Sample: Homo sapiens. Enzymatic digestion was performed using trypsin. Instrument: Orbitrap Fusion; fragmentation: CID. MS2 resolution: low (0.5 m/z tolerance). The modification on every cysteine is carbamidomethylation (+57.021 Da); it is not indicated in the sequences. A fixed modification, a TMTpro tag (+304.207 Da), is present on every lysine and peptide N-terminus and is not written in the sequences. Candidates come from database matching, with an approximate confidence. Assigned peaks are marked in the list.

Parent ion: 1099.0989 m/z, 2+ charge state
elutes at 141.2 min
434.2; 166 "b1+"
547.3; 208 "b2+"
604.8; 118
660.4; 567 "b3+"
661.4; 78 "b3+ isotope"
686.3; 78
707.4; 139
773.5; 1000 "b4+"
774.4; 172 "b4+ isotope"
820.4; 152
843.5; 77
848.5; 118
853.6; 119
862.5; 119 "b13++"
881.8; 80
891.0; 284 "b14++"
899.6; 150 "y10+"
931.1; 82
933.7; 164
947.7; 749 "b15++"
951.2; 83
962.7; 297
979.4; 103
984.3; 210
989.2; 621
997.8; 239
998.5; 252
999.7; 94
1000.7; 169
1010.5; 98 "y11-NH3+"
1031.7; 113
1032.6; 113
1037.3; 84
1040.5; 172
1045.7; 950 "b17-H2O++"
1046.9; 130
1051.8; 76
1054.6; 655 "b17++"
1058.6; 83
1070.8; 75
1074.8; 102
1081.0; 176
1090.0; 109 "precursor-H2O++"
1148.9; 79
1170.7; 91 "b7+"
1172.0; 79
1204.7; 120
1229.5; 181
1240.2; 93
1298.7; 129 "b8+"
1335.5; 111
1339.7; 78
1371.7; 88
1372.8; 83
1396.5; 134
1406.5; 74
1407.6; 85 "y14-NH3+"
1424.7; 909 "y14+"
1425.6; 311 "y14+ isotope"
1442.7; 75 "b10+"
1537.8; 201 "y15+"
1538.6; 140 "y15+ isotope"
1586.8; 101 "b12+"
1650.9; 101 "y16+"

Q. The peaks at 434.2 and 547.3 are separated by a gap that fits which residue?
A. Taking the difference yields 113.1, in agreement with leucine or isoleucine (L/I), residue mass 113.1.

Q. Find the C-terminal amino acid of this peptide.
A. Alanine, A.

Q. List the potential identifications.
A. ELLLPNWQGSGSHGLTIA
Reliability: confident

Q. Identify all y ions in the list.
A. y10, y14, y15 and y16.

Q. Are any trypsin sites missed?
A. Zero.